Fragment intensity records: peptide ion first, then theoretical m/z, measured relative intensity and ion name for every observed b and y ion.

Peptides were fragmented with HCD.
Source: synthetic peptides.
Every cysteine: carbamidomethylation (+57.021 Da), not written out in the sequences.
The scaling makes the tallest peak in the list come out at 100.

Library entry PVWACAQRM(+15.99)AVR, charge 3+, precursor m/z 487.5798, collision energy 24
175.1190, 2 (y1)
197.1284, 15 (b2)
324.6841, 1 (y5^2)
345.2245, 1 (y3)
383.2078, 2 (b3)
424.2320, 1 (y7^2)
454.2449, 1 (b4)
485.2398, 1 (b8^2)
492.2599, 1 (y4)
504.2473, 3 (y8^2)
539.7659, 13 (y9^2)
614.2755, 1 (b5)
632.8055, 100 (y10^2)
682.3397, 19 (y11^2)

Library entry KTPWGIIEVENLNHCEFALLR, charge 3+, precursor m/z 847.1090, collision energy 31
175.1190, 36 (y1)
230.1499, 21 (b2)
257.1446, 7 (b4^2)
288.2030, 13 (y2)
401.2871, 9 (y3)
472.3242, 14 (y4)
523.2660, 29 (y8^2)
577.3162, 3 (b10^2)
580.2875, 9 (y9^2)
619.3926, 18 (y5)
636.8295, 5 (y10^2)
683.3875, 4 (b6)
693.8510, 17 (y11^2)
748.4352, 22 (y6)
758.3723, 18 (y12^2)
807.9065, 31 (y13^2)
816.4307, 4 (b14^2)
872.4278, 37 (y14^2)
896.4460, 3 (b15^2)
908.4658, 57 (y7)
925.5142, 8 (b8)
928.9698, 73 (y15^2)
985.5118, 20 (y16^2)
1014.0226, 100 (y17^2)
1045.5248, 42 (y8)
1070.0200, 3 (b18^2)
1107.0623, 35 (y18^2)
1126.5620, 3 (b19^2)
1153.6252, 4 (b10)
1155.5886, 54 (y19^2)
1159.5677, 43 (y9)
1206.1124, 3 (y20^2)
1267.6681, 4 (b11)
1272.6517, 13 (y10)
1386.6947, 19 (y11)
1515.7373, 21 (y12)
1614.8057, 10 (y13)
1743.8483, 13 (y14)
1856.9324, 9 (y15)

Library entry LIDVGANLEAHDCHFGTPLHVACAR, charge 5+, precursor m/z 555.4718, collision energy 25
227.1754, 38 (b2)
288.6497, 2 (y5^2)
342.2024, 23 (b3)
357.1792, 8 (y6^2)
406.1867, 2 (y3)
441.2708, 2 (b4)
462.2476, 7 (y8^2)
477.2238, 12 (y4)
509.2432, 10 (y13^3)
512.7715, 3 (y9^2)
541.2822, 7 (y10^2)
576.2922, 12 (y5)
593.2719, 8 (y15^3)
614.8164, 8 (y11^2)
616.9509, 12 (y16^3)
617.6212, 8 (b17^3)
659.9651, 22 (y17^3)
683.3459, 10 (y12^2)
697.6597, 17 (y18^3)
713.3511, 4 (y6)
735.6741, 31 (y19^3)
759.3531, 12 (y20^3)
763.3612, 5 (y13^2)
778.3603, 100 (y21^3)
811.3831, 11 (y22^3)
849.7254, 4 (y23^3)
889.4041, 4 (y15^2)
923.4880, 4 (y8)
924.9227, 3 (y16^2)

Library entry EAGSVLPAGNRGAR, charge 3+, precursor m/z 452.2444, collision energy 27
175.1190, 2 (y1)
201.0870, 3 (b2)
258.1085, 1 (b3)
287.1644, 1 (y5^2)
303.1775, 1 (y3)
315.6751, 1 (y6^2)
345.1405, 1 (b4)
351.1937, 2 (y7^2)
399.7201, 100 (y8^2)
456.2621, 75 (y9^2)
505.7963, 37 (y10^2)
549.3123, 9 (y11^2)
573.3216, 1 (y5)
577.8231, 46 (y12^2)
613.3416, 6 (y13^2)
630.3430, 1 (y6)
782.4043, 1 (b9)
798.4329, 2 (y8)

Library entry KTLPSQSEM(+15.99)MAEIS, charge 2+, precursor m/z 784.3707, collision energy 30
106.0499, 25 (y1)
219.1339, 68 (y2)
343.2340, 82 (b3)
509.7473, 100 (b9^2)
575.2676, 43 (b10^2)
610.7861, 47 (b11^2)
675.3074, 48 (b12^2)
1018.4874, 65 (b9)
1149.5278, 53 (b10)
1220.5649, 50 (b11)
1349.6075, 91 (b12)

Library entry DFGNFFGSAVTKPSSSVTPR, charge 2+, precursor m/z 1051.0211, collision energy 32
175.1190, 6 (y1)
263.1026, 11 (b2)
272.1717, 11 (y2)
320.1241, 7 (b3)
373.2194, 6 (y3)
434.1670, 19 (b4)
581.2354, 24 (b5)
646.3519, 3 (y6)
687.3728, 10 (y14^2)
728.3038, 5 (b6)
733.3839, 4 (y7)
760.9070, 8 (y15^2)
830.4366, 100 (y8)
834.4412, 7 (y16^2)
891.4626, 3 (y17^2)
919.9734, 7 (y18^2)
943.3945, 5 (b9)
958.5316, 22 (y9)
993.5076, 8 (y19^2)
1059.5793, 44 (y10)
1158.6477, 26 (y11)
1229.6848, 17 (y12)
1316.7168, 16 (y13)
1373.7383, 48 (y14)
1520.8068, 28 (y15)
1667.8751, 3 (y16)

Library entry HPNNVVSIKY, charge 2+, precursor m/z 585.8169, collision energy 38
182.0812, 26 (y1)
235.1190, 100 (b2)
281.6403, 14 (b5^2)
310.1761, 96 (y2)
349.1619, 2 (b3)
374.6905, 8 (b7^2)
423.2602, 4 (y3)
463.2048, 30 (b4)
495.2800, 6 (b9^2)
510.2922, 9 (y4)
562.2732, 40 (b5)
609.3607, 8 (y5)
661.3416, 26 (b6)
748.3737, 40 (b7)
861.4577, 15 (b8)
936.5149, 6 (y8)
1033.5676, 11 (y9)